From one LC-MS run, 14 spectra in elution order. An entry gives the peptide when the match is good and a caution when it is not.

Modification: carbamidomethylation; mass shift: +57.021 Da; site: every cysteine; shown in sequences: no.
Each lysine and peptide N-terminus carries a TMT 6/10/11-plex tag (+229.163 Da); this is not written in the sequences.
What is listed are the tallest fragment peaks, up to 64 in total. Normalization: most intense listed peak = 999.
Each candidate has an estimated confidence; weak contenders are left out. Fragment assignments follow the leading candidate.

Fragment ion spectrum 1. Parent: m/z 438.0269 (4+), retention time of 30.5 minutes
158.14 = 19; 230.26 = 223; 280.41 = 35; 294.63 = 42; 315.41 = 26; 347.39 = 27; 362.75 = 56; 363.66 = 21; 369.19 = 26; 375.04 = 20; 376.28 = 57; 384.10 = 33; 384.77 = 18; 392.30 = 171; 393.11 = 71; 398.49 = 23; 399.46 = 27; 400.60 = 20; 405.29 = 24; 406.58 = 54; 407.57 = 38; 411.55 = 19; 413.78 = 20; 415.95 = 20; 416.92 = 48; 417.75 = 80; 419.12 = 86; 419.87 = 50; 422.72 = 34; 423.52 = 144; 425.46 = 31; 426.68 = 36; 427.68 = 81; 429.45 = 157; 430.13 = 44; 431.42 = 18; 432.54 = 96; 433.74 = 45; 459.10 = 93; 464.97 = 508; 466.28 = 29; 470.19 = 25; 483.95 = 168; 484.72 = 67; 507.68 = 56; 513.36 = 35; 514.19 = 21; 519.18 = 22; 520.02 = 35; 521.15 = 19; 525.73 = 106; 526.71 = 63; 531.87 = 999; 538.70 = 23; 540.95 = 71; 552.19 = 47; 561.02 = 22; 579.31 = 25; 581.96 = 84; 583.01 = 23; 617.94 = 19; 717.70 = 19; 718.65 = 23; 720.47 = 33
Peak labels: y1 (376.28), y4^2 (392.30), b3^2 (419.12), b4^2 (483.95), y7^2 (581.96)
Top candidate: KHLEHNRK (90%)
Formula: C69[13C]12H136N21[15N]3O18 | Calculated mass: 1748.0778 Da | Precursor error: +0.4 ppm | Share of listed intensity explained: 12% | Bond coverage: 4 of 7 | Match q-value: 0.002 | Taxon: Paratrimastix pyriformis

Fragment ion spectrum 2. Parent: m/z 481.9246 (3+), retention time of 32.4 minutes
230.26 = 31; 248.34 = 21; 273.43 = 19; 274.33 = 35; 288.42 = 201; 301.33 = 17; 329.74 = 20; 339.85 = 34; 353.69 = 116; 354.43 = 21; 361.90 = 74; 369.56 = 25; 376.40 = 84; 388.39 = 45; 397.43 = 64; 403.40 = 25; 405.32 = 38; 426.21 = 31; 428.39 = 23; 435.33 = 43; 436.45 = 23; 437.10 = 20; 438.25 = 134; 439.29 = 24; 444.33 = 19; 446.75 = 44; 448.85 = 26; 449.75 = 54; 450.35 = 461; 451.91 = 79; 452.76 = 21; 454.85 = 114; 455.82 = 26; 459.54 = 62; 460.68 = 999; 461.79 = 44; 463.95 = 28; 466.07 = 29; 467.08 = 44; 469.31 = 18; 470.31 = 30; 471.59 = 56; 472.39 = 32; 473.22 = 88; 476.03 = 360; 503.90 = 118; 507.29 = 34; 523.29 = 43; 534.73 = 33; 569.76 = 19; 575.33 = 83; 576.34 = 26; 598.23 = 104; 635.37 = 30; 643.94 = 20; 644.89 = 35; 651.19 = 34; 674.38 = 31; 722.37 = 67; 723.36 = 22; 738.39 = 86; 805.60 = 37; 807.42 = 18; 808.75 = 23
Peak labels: b3^2 (288.42), b4^2 (353.69), y1 (376.40), y5^2 (435.33), b2 (438.25), b2+i (439.29), p-H2O^3 (476.03), y6^2 (503.90), y2 (523.29), b7^2 (534.73), b3 (575.33), b3+i (576.34), y4 (738.39)
Top candidate: AHHMSQM[Oxidation]K (55%) / AHHM[Oxidation]SQMK (40%)
Taxon: Paratrimastix pyriformis

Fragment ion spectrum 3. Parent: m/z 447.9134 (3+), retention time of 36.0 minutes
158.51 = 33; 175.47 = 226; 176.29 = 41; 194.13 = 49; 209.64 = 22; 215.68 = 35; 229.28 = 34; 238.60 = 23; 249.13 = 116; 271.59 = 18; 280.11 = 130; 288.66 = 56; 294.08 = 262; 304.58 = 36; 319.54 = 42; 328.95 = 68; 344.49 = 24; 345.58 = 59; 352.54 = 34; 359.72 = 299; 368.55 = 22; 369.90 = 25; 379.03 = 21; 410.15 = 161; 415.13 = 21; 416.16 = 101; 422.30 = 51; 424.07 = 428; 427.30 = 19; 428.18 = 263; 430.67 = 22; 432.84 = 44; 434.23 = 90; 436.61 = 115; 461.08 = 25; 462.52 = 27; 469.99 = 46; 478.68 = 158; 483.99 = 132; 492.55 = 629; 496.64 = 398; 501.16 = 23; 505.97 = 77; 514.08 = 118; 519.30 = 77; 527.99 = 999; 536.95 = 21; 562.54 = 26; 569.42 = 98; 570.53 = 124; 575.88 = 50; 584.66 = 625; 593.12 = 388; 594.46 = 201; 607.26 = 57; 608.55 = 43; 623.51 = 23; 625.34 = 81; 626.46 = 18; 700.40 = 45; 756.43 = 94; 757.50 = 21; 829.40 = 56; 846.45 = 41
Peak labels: y1 (175.47), y4^2 (249.13), b3^2 (294.08), y6^2 (379.03), b5^2 (424.07), b6^2 (492.55), y4 (496.64), b7^2 (527.99), b8^2 (584.66), y6 (756.43), y6+i (757.50)
Top candidate: RAEMEHALR (99%)
Formula: C53[13C]4H97N18[15N]O16S | Calculated mass: 1340.7186 Da | Precursor error: -0.2 ppm | Share of listed intensity explained: 50% | Bond coverage: 5 of 8 | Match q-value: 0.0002 | Taxon: Paratrimastix pyriformis

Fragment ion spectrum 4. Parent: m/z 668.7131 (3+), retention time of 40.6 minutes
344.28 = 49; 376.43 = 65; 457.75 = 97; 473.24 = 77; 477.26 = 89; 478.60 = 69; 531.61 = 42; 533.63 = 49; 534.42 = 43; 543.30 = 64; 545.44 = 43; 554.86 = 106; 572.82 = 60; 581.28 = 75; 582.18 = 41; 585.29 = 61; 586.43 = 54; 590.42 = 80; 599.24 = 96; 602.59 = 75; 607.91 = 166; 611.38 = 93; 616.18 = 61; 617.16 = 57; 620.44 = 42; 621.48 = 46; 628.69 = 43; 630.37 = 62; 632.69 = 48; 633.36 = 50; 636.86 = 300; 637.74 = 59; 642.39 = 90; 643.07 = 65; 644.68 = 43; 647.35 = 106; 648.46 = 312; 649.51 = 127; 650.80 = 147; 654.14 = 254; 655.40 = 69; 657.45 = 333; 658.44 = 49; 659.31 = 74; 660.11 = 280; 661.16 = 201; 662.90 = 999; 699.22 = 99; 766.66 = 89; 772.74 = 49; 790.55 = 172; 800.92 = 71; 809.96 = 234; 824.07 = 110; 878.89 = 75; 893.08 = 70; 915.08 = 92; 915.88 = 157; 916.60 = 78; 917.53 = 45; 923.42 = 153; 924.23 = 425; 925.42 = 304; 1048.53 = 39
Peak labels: y1 (376.43), y2 (477.26), y3 (590.42), b8^2 (607.91), y9^2 (660.11), p-H2O^3 (662.90), y5 (790.55), y12^2 (809.96), y7 (1048.53)
Top candidate: RATQNREEEALTK (98%)
Formula: C78[13C]8H148N24[15N]2O28 | Calculated mass: 2003.1165 Da | Precursor error: +0.5 ppm | Share of listed intensity explained: 27% | Bond coverage: 7 of 12 | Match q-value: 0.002 | Taxon: Paratrimastix pyriformis

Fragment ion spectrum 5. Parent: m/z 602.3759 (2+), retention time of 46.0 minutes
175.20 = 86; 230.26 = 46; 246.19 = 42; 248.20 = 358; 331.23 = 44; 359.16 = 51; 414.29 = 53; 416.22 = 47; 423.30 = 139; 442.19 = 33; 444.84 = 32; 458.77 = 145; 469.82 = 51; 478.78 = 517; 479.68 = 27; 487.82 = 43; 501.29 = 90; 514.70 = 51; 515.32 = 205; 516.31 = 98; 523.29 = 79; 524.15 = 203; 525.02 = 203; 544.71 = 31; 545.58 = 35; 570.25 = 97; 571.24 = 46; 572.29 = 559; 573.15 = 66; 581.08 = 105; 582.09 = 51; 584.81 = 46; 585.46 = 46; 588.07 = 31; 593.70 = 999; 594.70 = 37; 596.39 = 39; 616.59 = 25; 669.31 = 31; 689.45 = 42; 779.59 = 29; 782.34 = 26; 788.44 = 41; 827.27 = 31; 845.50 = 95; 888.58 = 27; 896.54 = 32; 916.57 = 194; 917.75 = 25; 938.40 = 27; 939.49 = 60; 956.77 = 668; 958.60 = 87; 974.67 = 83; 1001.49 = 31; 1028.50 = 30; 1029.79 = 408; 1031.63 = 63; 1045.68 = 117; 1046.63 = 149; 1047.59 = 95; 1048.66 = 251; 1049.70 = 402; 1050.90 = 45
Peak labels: none made
Top candidate: not identified

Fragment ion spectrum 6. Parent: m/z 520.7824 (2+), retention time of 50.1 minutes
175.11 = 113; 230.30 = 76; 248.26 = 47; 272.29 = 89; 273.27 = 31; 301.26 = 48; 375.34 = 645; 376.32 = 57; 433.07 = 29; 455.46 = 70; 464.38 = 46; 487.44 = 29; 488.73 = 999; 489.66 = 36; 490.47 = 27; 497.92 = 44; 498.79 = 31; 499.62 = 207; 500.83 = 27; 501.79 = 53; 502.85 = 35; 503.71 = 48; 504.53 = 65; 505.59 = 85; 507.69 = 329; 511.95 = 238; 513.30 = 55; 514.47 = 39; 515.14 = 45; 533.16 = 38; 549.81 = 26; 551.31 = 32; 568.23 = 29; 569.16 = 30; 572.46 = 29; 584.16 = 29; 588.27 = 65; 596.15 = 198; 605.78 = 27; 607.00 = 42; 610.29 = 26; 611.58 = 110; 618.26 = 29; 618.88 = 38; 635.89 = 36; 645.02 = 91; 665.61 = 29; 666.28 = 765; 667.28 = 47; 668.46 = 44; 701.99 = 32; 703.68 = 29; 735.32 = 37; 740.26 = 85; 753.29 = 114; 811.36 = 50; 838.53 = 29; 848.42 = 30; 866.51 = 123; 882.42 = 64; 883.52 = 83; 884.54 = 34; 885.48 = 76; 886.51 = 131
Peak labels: y1 (175.11), b1 (301.26), y3 (375.34), y3+i (376.32), b2 (464.38), p-H2O^2 (511.95), b3 (551.31), b4 (666.28), b4+i (667.28), b5-H2O (735.32), y6 (740.26), b5 (753.29), b6-H2O (848.42), b6 (866.51)
Top candidate: AYSDSLR (80%)

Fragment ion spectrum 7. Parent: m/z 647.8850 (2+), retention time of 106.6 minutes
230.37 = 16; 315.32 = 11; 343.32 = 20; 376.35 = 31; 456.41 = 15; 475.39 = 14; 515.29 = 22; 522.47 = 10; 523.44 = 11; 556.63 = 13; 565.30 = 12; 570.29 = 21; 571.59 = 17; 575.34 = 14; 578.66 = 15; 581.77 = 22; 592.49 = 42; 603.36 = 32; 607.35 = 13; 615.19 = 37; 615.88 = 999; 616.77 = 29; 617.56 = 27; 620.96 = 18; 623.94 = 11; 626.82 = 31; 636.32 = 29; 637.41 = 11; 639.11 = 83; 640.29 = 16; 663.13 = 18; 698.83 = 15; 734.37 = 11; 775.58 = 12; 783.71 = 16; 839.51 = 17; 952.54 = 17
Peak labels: y1 (376.35), b3 (570.29), y3-H2O (636.32), p-H2O^2 (639.11)
Top candidate: LLNAMM[Oxidation]K (70%) / LLNAM[Oxidation]MK (20%)
Taxon: Paratrimastix pyriformis

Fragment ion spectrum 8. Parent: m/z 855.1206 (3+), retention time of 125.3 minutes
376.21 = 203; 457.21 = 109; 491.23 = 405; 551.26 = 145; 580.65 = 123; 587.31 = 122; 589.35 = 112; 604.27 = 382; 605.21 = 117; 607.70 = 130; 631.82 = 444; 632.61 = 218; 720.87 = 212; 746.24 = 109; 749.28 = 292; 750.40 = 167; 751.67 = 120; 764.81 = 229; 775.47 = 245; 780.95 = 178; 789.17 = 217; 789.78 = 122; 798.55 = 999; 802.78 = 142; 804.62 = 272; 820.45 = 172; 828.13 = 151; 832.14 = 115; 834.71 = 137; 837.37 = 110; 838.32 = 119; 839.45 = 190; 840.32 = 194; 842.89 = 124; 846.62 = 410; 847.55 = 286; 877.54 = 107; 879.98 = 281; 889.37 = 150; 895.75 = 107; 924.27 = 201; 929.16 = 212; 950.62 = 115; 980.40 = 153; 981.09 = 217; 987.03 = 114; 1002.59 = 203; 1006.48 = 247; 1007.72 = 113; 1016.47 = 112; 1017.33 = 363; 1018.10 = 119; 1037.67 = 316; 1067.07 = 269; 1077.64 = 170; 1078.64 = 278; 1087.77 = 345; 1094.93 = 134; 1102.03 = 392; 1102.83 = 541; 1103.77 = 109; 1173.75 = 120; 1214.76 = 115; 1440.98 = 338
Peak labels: y1 (376.21), y2 (491.23), y3-NH3 or b9^2 (587.31), y3 (604.27), y3+i (605.21), b4 (749.28), b4+i (750.40), b12-H2O^2 (764.81), b13^2 (838.32), b5 (846.62), b5+i (847.55), y6 (889.37), b14^2 (895.75), b15^2 (924.27), b16^2 (980.40), b7 (1002.59), y7 (1017.33), b18^2 (1094.93)
Top candidate: VYQEPGVVACVDQDGLLDK (95%)
Formula: C107[13C]8H185N25[15N]2O36S | Calculated mass: 2562.3405 Da | Precursor error: -0.2 ppm | Share of listed intensity explained: 29% | Bond coverage: 10 of 18 | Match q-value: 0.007 | Taxon: Paratrimastix pyriformis

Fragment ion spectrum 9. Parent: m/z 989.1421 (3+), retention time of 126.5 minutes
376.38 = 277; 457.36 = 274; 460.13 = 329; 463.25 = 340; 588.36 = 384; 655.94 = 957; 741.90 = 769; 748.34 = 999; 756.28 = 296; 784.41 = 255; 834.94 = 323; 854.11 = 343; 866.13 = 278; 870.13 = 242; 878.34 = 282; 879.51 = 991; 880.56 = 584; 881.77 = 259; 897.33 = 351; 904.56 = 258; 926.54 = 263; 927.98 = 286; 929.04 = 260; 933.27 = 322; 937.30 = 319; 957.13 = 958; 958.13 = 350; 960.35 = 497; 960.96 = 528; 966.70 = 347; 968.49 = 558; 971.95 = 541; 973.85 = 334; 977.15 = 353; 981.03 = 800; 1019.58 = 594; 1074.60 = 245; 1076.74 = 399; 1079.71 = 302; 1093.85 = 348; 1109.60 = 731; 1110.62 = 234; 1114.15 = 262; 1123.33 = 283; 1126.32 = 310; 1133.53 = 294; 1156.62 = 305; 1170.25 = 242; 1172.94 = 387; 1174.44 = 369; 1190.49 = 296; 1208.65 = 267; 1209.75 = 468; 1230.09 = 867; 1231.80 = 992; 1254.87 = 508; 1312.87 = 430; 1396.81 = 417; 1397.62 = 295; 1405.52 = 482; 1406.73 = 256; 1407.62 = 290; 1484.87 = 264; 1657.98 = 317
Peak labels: b3 (588.36), y12^2 (879.51), y13-H2O^2 (927.98), y13^2 (937.30), b17^2 or y17^2 (1133.53), b9-H2O (1190.49), b9 (1208.65), y9-NH3 (1407.62), b11 (1484.87)
Top candidate: NDEIGTSFDFEGDEWMYKPAR (45%)

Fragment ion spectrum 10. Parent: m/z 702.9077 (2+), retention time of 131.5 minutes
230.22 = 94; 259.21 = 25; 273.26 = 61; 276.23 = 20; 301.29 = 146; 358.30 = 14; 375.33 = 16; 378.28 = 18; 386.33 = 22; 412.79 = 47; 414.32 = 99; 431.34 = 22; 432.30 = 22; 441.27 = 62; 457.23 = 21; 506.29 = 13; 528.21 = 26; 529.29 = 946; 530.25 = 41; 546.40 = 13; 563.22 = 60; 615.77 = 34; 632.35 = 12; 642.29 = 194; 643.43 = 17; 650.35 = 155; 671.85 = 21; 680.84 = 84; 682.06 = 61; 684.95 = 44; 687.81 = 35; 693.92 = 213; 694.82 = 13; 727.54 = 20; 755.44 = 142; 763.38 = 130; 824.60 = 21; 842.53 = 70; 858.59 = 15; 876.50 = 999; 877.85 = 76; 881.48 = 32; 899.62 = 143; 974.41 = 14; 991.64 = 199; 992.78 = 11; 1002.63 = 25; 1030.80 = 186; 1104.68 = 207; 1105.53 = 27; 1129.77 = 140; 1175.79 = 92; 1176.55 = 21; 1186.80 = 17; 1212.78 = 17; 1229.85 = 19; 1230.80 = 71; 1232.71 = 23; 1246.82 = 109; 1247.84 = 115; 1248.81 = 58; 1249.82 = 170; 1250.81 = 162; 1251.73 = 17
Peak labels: y2-NH3 (259.21), a1 (273.26), y2 (276.23), b1 (301.29), y3 (375.33), a2 (386.33), b2 (414.32), y4 (506.29), b3 (529.29), b3+i (530.25), y5 (563.22), b4 (642.29), b4+i (643.43), y6 (650.35), p-H2O^2 (693.92), b5 (755.44), y7 (763.38), b6-H2O (824.60), b6 (842.53), y8 (876.50), b7-H2O (881.48), b7 (899.62), y9 (991.64), y9+i (992.78), a8 (1002.63), b8 (1030.80), y10 (1104.68), y10+i (1105.53), b9 (1129.77), b10 (1230.80)
Top candidate: ALDLLSGMVTR (99%)
Formula: C58[13C]4H110N15[15N]O18S | Calculated mass: 1403.8009 Da | Precursor error: -0.1 ppm | Share of listed intensity explained: 74% | Bond coverage: 10 of 10 | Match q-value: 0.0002 | Taxon: Paratrimastix pyriformis

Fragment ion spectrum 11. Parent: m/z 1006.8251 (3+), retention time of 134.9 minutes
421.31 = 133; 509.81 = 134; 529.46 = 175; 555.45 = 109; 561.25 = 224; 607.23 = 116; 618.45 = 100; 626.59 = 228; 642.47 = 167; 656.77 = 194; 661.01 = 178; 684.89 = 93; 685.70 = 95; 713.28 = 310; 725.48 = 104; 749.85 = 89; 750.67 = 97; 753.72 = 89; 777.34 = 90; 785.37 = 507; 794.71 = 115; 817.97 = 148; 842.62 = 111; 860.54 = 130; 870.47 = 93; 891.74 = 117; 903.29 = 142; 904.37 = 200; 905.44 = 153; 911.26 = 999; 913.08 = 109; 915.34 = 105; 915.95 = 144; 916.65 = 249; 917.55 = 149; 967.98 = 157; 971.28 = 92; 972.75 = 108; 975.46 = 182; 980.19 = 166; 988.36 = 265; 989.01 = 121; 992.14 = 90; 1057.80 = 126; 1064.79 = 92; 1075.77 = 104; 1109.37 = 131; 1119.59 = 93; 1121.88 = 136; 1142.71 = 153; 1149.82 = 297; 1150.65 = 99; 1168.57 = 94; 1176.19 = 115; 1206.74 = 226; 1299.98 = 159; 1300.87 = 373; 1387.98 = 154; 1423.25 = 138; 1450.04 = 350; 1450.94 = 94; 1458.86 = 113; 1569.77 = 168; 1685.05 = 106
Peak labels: y3 (421.31), y4 (607.23), b10^2 (685.70), y12^2 (725.48), b12^2 (785.37), b15^2 (972.75), y17^2 (992.14), b17^2 or y9-H2O (1057.80), y9 (1075.77), b18^2 (1121.88), b8 (1149.82), b8+i (1150.65), b20^2 (1206.74), b21^2 (1299.98), y12 (1450.04), y12+i (1450.94), b12 (1569.77)
Top candidate: HGFGCM[Oxidation]TIYGEAPNYAVQGLWVFR (90%)
Formula: C136[13C]4H201N34[15N]O36S2 | Calculated mass: 3017.4519 Da | Precursor error: +0.5 ppm | Share of listed intensity explained: 27% | Bond coverage: 8 of 23 | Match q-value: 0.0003 | Taxon: Paratrimastix pyriformis

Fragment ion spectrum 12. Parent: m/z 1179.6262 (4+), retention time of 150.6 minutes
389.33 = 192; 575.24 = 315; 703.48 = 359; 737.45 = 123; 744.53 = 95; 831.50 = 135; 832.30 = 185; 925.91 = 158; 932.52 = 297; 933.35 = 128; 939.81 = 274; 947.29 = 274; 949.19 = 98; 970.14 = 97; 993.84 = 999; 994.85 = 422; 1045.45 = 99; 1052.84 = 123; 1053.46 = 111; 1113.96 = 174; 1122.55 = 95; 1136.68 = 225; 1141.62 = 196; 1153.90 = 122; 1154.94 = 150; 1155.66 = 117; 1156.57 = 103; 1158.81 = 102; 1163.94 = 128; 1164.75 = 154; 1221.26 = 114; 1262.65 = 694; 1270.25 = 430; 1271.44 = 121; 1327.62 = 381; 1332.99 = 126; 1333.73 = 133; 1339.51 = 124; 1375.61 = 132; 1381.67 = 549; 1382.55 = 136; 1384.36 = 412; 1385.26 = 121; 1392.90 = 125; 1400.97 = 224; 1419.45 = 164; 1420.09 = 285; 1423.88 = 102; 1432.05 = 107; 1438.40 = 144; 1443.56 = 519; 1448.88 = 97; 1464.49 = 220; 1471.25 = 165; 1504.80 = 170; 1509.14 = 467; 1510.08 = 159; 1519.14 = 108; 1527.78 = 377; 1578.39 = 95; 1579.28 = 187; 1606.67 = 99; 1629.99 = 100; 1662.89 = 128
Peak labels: y3 (389.33), y5 (575.24), y6 (703.48), b5 (737.45), y7 (831.50), y8 (932.52), y8+i (933.35), b7 or y17^2 (939.81), b14^2 (993.84), y10-H2O (1155.66), y10-H2O+i (1156.57), b18^2 (1163.94), b21^2 (1327.62), y11 (1333.73), b11-H2O (1392.90), b23^2 (1419.45), y13 (1504.80), b25^2 (1527.78), b27^2 (1606.67), y15 (1662.89)
Top candidate: APILITTPM[Oxidation]VQSMKPGSVIVDLASETGGNCQLTQQGETIR (55%) / APILITTPMVQSM[Oxidation]KPGSVIVDLASETGGNCQLTQQGETIR (35%)
Taxon: Paratrimastix pyriformis

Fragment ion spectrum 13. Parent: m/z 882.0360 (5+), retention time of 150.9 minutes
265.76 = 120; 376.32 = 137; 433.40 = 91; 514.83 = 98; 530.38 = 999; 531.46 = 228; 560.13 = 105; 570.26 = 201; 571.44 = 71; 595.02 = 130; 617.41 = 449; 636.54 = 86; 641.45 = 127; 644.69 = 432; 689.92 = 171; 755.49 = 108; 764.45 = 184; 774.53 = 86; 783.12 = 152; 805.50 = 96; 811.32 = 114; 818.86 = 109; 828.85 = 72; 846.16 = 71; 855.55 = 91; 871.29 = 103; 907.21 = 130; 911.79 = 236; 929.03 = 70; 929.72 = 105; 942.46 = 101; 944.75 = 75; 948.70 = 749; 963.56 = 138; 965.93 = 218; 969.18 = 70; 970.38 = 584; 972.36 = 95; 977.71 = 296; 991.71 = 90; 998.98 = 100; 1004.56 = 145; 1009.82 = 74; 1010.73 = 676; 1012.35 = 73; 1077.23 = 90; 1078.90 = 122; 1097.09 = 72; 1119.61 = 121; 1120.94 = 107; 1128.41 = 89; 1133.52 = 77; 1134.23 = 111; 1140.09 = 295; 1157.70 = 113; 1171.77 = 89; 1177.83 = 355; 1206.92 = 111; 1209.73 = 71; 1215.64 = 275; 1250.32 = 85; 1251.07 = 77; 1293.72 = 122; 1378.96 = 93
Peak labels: y3^2 (265.76), y1 (376.32), y2 (433.40), y3 (530.38), y3+i (531.46), b3 (570.26), b3+i (571.44), y4 (617.41), b4 (641.45), b5 (755.49), y5 (764.45), b8 (1119.61)
Top candidate: QLVANGCM[Oxidation]CVGEGSNMGCTPEAIEVLQHAGLLFSPGK (90%)
Formula: C181[13C]8H307N49[15N]2O59S5 | Calculated mass: 4405.1403 Da | Precursor error: +0.8 ppm | Share of listed intensity explained: 25% | Bond coverage: 9 of 36 | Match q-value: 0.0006

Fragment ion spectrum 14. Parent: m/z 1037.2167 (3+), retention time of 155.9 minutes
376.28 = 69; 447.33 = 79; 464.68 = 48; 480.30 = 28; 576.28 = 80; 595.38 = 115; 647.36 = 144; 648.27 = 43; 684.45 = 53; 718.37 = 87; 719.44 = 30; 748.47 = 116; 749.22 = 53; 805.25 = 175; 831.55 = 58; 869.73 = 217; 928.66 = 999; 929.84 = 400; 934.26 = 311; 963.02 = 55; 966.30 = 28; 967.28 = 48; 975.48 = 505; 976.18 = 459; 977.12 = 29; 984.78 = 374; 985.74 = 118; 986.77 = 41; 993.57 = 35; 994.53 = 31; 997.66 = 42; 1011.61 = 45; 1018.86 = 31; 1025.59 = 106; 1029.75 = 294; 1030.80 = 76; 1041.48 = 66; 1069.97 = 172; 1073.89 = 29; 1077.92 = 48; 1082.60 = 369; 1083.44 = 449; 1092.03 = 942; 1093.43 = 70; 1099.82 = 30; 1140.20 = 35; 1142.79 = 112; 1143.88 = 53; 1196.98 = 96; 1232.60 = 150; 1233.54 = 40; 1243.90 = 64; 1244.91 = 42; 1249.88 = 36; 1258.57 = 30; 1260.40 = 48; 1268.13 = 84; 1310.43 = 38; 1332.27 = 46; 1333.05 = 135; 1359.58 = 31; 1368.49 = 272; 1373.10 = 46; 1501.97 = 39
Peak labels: y1 (376.28), y2 (447.33), b2 (480.30), y3 (576.28), b3 (595.38), y4 (647.36), y4+i (648.27), b10^2 (684.45), y5 (718.37), y5+i (719.44), b11^2 (748.47), b12^2 (805.25), y6 (831.55), b13^2 (869.73), y7 (928.66), y7+i (929.84), b14^2 (934.26), b7-H2O or b15-H2O^2 (975.48), b15^2 (984.78), b7 (993.57), y8-H2O (1011.61), y8 (1029.75), y8+i (1030.80), b17-H2O^2 (1082.60), b17^2 (1092.03), b18^2 (1140.20), y9 (1142.79), y9+i (1143.88), b19^2 (1196.98), b20^2 (1232.60), y10 (1243.90), y10+i (1244.91), b21^2 (1268.13), b22^2 (1332.27), y12 (1501.97)
Top candidate: LHDPLGMVCDQLEETLTPLAAEAK (99%)
Formula: C130[13C]8H227N31[15N]2O43S2 | Calculated mass: 3108.6241 Da | Precursor error: +1.3 ppm | Share of listed intensity explained: 71% | Bond coverage: 17 of 23 | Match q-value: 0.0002 | Taxon: Paratrimastix pyriformis

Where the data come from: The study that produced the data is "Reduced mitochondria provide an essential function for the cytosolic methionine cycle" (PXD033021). The analysed material came from Paratrimastix pyriformis. The sample: material: cells; tmt channels: differential centrifugation subcellular fractions (LOPIT). Protein cleavage by trypsin. Tandem mass spectra were obtained on Orbitrap Fusion by means of CID fragmentation. Fragment m/z values are accurate only to about 0.5.